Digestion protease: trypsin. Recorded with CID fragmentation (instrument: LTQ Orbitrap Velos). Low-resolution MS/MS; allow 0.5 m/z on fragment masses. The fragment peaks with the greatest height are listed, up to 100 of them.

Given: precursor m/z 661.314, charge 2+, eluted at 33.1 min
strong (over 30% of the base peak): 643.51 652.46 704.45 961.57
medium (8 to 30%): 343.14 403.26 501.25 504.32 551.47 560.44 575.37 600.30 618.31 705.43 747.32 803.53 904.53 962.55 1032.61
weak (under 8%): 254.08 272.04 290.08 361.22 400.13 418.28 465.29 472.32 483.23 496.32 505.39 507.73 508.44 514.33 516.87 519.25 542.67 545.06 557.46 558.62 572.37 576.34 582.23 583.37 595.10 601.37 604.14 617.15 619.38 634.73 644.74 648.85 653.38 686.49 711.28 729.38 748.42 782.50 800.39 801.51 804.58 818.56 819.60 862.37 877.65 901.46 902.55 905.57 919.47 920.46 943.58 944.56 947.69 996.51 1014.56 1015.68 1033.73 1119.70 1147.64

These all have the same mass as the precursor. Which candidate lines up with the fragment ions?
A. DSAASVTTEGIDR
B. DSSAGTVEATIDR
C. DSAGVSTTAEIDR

The answer is B. Ion types: b and y; matched: 9 for A, 21 for B and 12 for C.

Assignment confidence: 0.99
Annotated peaks: 652.46: p-H2O(2+) | 704.45: y6 | 961.57: y9 | 803.53: y7 | 551.47: y11-H2O(2+) | 600.30: b7-H2O | 575.37: y5 | 560.44: y11(2+) | 504.32: y4 | 962.55: y9 iso1 | 618.31: b7 | 904.53: y8 | 1032.61: y10 | 705.43: y6 iso1 | 747.32: b8 | 343.14: b4-H2O | 501.25: b6-H2O | 403.26: y3 | 919.47: b10 | 818.56: b9 | 729.38: b8-H2O | 519.25: b6 | 943.58: y9-H2O | 804.58: y7 iso1 | 901.46: b10-H2O | 800.39: b9-H2O | 905.57: y8 iso1 | 418.28: b5 | 601.37: b7-H2O iso1 | 686.49: y6-H2O | 1033.73: y10 iso1 | 576.34: y5 iso1 | 361.22: b4 | 819.60: b9 iso1 | 516.87: y10(2+) | 748.42: b8 iso1 | 505.39: y4 iso1 | 619.38: b7 iso1 | 920.46: b10 iso1 | 801.51: b9-H2O iso1 | 902.55: b10-H2O iso1